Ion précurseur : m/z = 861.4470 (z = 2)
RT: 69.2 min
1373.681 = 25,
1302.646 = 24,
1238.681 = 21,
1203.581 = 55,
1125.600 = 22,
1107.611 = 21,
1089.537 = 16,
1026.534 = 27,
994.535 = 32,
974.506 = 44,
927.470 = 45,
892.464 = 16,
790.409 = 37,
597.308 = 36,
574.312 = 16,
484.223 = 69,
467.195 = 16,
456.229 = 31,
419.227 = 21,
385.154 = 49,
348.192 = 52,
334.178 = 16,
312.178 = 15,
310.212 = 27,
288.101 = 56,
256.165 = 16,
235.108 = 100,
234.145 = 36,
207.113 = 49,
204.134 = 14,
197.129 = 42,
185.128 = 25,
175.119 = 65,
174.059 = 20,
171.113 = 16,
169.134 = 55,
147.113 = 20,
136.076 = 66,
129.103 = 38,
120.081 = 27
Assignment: (+42.01)-MNPVLVVHGGGASNISK, high
Molecular formula: C74H124N22O23S; Share of listed intensity explained: 40%; Bonds covered: 10 of 16; From protein: Isoaspartyl peptidase/L-asparaginase (ASRGL1, A0ABI8ARW8); Residues: 176-192; Observed mass: 1720.879 Da
Fragment ions: 147.113 y1; 234.145 y2; 790.409 y9; 927.470 y10; 1026.534 y11; 1125.600 y12; 1238.681 y13; 174.059 b1; 288.101 b2; 385.154 b3; 484.223 b4; 597.308 b5; 129.103 y1-H2O; 467.195 b4-NH3; 456.229 a4; 310.212 internal PVL

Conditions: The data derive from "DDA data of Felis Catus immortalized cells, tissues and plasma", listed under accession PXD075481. Sampled organism(s): Felis catus. Experimental condition: material: brain tissue; health: healthy. Digestion: trypsin. Acquired on Q Exactive HF with HCD.